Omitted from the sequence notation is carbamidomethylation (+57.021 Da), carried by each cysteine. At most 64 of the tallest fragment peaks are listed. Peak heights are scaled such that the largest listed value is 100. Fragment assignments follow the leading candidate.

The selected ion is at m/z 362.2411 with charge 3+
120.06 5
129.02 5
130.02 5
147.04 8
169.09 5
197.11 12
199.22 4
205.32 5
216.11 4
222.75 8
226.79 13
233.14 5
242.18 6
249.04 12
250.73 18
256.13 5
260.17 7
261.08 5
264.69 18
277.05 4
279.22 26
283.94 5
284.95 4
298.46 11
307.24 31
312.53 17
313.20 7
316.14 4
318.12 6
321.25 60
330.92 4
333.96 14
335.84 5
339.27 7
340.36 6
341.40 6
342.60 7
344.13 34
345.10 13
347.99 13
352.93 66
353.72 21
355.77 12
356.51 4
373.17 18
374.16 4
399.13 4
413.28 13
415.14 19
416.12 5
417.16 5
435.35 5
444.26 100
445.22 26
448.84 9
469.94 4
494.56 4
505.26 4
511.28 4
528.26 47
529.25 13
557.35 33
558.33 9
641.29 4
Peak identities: 147.04 (y1 +K); 260.17 (y2 +L); 373.17 (y3 +L); 444.26 (y4 +A); 222.75 (y4^2); 557.35 (y5 +L); 279.22 (y5^2); 335.84 (y6^2 +I); 435.35 (y8^2 +AQ); 216.11 (b2 +SK); 415.14 (b4 +AQ); 528.26 (b5 +I); 264.69 (b5^2); 641.29 (b6 +L); 321.25 (b6^2); 413.28 (b8^2 +AL); 129.02 (y1-18); 242.18 (y2-18); 374.16 (y3 M+1); 416.12 (b4 M+1); 445.22 (y4 M+1); 529.25 (b5 M+1); 558.33 (y5 M+1)
Call: SKAQILALLK - very strong, 99%
Modifications: none; Theoretical neutral mass: 1083.7016 Da; Matched intensity: 51%; Neutral mass: 1083.701 Da; Order taken from the database: S1-K2, A3-Q4

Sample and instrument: The sample: run type: standard; material: synthetic tryptic peptide pool. Mass spectrometer: Orbitrap Fusion ETD. Fragmentation method: CID. Low-resolution MS/MS; allow 0.5 m/z on fragment masses. The sample consists of synthetic peptides.